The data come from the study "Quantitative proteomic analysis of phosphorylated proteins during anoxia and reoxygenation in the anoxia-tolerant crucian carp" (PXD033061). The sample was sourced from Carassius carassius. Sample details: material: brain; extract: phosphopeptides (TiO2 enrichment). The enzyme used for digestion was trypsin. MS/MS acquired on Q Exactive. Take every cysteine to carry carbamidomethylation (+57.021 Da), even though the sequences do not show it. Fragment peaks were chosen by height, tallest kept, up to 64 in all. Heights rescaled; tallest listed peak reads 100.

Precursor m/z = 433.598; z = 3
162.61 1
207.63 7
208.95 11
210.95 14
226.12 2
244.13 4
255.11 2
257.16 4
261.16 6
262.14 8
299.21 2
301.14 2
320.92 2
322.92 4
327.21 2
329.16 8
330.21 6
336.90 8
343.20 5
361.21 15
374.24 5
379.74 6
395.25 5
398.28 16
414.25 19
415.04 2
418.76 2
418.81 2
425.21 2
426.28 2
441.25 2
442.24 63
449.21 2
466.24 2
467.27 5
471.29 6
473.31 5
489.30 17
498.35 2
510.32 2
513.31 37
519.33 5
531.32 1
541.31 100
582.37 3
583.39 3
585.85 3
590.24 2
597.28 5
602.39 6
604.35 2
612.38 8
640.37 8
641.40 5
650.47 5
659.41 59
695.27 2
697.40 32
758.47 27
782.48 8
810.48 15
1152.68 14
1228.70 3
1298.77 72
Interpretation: DRGIVVGIKVDK
Estimated confidence: firm, 99%
Mods: none
Molecular formula: C57H103N17O17
Theoretical neutral mass: 1297.7718 Da
Explained intensity: 82%
Bond coverage: 10 of 11
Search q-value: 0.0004
Observed mass: 1297.772 Da
Order not fixed by the main ion series: R2-G3
Fragment assignments:
244.13,y2-H2O
255.11,b2-NH3
262.14,y2
329.16,b3
330.21,y6 2+
343.20,y3-H2O
361.21,y3
379.74,y7 2+
395.25,y11 3+
398.28,internal VGIK
414.25,a4
425.21,b4-NH3
426.28,internal RGIV
442.24,b4
471.29,y4-H2O
489.30,y4
510.32,b10-H2O 2+
513.31,a5
519.33,b10 2+
541.31,b5
602.39,y5
612.38,a6
640.37,b6
641.40,y6-H2O
659.41,y6
697.40,b7
758.47,y7
810.48,b8
1152.68,b11
1298.77,parent